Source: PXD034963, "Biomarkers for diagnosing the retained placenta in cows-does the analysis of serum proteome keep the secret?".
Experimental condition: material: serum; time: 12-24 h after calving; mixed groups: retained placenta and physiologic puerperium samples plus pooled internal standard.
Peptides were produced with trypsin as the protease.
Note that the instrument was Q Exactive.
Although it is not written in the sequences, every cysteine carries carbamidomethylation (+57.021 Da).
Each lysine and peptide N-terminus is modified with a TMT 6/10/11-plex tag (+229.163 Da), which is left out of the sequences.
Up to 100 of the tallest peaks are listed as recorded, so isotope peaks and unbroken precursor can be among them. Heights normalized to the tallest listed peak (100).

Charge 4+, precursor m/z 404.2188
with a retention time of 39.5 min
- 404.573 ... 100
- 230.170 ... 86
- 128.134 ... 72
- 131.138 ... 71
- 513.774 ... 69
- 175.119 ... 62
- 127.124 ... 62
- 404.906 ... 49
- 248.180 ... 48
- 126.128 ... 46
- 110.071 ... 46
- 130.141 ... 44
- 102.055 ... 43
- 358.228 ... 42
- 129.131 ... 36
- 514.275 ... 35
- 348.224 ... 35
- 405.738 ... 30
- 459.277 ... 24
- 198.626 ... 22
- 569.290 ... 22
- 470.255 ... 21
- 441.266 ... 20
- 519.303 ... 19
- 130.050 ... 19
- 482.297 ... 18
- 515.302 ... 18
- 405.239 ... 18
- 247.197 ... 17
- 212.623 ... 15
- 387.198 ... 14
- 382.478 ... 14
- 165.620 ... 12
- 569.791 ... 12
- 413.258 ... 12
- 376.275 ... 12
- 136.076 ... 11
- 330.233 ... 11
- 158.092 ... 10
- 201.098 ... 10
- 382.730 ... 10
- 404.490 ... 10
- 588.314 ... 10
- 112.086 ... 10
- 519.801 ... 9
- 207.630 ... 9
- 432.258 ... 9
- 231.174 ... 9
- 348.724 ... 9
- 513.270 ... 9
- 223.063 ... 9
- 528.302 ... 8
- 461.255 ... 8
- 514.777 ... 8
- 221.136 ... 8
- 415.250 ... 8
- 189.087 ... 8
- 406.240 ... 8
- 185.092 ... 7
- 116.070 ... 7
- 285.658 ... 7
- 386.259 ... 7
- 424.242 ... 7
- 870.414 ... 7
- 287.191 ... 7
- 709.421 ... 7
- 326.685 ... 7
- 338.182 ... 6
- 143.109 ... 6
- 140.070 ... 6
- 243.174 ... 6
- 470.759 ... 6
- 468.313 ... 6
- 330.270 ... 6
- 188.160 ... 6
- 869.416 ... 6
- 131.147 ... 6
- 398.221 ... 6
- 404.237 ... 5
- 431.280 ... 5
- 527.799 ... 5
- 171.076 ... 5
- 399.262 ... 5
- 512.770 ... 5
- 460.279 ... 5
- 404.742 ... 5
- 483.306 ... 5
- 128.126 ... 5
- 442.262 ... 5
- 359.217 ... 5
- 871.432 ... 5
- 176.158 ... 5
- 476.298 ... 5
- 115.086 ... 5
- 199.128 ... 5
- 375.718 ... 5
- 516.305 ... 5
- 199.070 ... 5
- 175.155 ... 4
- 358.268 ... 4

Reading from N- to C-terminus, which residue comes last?
The residue is arginine (R).

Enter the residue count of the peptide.
9 residues long.

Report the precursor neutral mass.
In daltons, 1612.846, from (m/z − 1.00728) × 4.

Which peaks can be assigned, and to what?
102.055 imm. E
112.086 imm. R-NH3
126.128 tag reporter
127.124 tag reporter
128.126 tag reporter
128.134 tag reporter
129.131 tag reporter
130.141 tag reporter
131.138 tag reporter
131.147 tag reporter
136.076 imm. Y
158.092 y1-NH3
175.119 y1
230.170 tag ion
231.174 tag ion iso1
330.233 a1
338.182 y2
348.224 y3^2
348.724 y3^2 iso1
358.228 b1
431.280 a2
441.266 b2-H2O
459.277 b2
460.279 b2 iso1
461.255 y5-H2O^2
470.255 y5^2
470.759 y5^2 iso1
513.774 y6^2
514.275 y6^2 iso1
514.777 y6^2 iso2
569.290 y7-H2O^2
569.791 y7-H2O^2 iso1
588.314 b3

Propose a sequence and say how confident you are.
QTESEDKYR
ID confidence: 99%

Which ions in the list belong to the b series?
b1, b2 and b3.

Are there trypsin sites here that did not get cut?
1 found, after K7.